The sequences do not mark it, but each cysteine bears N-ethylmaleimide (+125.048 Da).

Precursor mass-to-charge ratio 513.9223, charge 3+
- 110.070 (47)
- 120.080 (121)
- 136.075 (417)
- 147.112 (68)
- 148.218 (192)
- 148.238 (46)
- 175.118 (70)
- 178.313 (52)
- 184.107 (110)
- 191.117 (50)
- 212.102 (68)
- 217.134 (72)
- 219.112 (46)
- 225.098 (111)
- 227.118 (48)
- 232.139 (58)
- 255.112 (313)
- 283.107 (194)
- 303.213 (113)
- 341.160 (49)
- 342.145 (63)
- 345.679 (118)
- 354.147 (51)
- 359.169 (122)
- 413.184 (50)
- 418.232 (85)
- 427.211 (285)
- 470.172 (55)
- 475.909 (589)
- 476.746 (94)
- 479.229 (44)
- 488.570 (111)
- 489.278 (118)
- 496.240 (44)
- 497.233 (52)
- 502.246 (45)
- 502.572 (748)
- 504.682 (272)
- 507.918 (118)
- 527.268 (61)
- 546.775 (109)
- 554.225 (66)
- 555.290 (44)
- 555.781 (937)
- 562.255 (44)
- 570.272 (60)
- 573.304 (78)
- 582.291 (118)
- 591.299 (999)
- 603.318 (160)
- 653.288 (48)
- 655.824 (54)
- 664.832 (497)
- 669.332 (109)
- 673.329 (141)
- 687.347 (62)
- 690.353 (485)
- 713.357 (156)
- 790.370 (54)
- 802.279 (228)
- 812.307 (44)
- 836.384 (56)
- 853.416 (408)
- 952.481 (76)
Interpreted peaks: 147.112 y1 +K, 303.213 y2 +R, 489.278 y4 +AD, 603.318 y5 +N, 690.353 y6 +S, 345.679 y6²⁺, 853.416 y7 +Y, 427.211 y7²⁺, 952.481 y8 +V, 476.746 y8²⁺, 527.268 y9²⁺ +T, 555.781 y10²⁺ +G, 591.299 y11²⁺ +A, 664.832 y12²⁺ +F, 713.357 y13²⁺ +P, 475.909 y13³⁺, 212.102 b2 +NP, 359.169 b3 +F, 687.347 b7, 673.329 y6-NH3, 836.384 y7-NH3, 546.775 y10-H2O²⁺, 582.291 y11-H2O²⁺, 655.824 y12-H2O²⁺, 341.160 b3-H2O, 342.145 b3-NH3, 413.184 b4-NH3, 570.272 b6-H2O, 669.332 b7-H2O, 184.107 a2, 507.918 precursor-H2O³⁺, 191.117 FA-CO internal, 219.112 FA internal, 573.304 PFAGTV internal, 120.080 imm. F, 136.075 imm. Y
Rank 1: NPFAGTVYSNADRK, near certain, 99%
Modified residues: none | Theoretical neutral mass: 1538.7478 Da

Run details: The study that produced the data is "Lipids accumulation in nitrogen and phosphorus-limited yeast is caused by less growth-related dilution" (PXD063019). Organisms in this study: Yarrowia lipolytica and Rhodotorula toruloides. Sample details: strain: IFO0880; material: cells; method: label-free data-dependent acquisition, Orbitrap Fusion Lumos. Proteolysis was carried out with trypsin. Fragmentation type: HCD.